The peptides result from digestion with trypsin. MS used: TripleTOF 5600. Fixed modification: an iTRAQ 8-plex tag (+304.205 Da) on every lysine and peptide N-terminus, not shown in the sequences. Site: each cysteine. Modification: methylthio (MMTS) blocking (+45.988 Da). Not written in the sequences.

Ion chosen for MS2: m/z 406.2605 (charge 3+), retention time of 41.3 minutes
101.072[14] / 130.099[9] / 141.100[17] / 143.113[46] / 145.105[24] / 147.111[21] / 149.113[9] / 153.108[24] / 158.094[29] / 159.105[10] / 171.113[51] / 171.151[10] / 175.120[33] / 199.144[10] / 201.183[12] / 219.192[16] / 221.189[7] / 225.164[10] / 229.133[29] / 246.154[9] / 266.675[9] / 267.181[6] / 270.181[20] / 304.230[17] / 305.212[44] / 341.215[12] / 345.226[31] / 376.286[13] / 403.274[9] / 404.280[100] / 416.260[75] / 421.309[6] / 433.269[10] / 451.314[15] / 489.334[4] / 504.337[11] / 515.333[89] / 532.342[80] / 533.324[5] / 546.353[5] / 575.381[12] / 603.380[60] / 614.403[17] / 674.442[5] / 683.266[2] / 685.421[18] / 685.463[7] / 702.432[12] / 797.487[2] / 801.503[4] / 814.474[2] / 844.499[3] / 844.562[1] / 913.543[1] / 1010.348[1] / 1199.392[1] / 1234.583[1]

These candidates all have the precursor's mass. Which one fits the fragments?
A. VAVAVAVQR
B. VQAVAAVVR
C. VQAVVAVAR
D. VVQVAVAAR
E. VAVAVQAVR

C fits best.

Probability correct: 99%
Peak assignments: b1 (404.280); y5 (515.333); b2 (532.342); y4 (416.260); b3 (603.380); int(AV) (171.113); tag ion (305.212); y1 (175.120); y3 (345.226); y2-17 (229.133); y1-17 (158.094); int(AVV) (270.181); b4-17 (685.421); y6 (614.403); imm(Q) (101.072); a1 (376.286); a3 (575.381); b4 (702.432); a2 (504.337); int(VV) (199.144); int(VV-28) (171.151); y2 (246.154); b5 (801.503)